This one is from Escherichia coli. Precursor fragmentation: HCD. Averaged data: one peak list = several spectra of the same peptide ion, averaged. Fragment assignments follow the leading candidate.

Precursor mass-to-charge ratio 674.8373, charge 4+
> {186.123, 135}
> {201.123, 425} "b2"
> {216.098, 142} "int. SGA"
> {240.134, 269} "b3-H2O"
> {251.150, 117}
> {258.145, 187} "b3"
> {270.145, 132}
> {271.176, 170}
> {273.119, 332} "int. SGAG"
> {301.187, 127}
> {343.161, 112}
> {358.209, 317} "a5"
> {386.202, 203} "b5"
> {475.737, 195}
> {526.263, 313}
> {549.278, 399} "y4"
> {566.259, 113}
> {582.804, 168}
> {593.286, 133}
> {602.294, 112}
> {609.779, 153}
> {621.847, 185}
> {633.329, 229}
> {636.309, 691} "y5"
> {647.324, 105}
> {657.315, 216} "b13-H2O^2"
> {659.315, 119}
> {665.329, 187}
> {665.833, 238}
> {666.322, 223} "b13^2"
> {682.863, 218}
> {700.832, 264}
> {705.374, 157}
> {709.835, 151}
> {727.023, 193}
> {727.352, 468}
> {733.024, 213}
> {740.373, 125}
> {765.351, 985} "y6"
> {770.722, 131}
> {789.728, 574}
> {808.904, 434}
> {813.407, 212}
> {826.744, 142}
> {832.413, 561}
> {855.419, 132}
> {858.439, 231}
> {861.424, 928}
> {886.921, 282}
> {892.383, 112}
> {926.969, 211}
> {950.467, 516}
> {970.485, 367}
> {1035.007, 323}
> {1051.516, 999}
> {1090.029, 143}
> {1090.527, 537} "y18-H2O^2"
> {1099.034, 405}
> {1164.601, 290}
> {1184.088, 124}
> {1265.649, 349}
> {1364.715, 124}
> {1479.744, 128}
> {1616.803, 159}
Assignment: ISGAGIQESHVHDVTITK[Carboxymethyl]ESPNYR
Probability: 0.90
Modifications: carboxymethylation on K18; Bond coverage: 7 of 23; Source protein: Inosine-5'-monophosphate dehydrogenase (guaB, P0ADG7); Position in protein: 462-485; Organism: Escherichia coli; Stretches of unproven order: I1-S2, A4-G5, I6-D13, V14-K18, P21-R24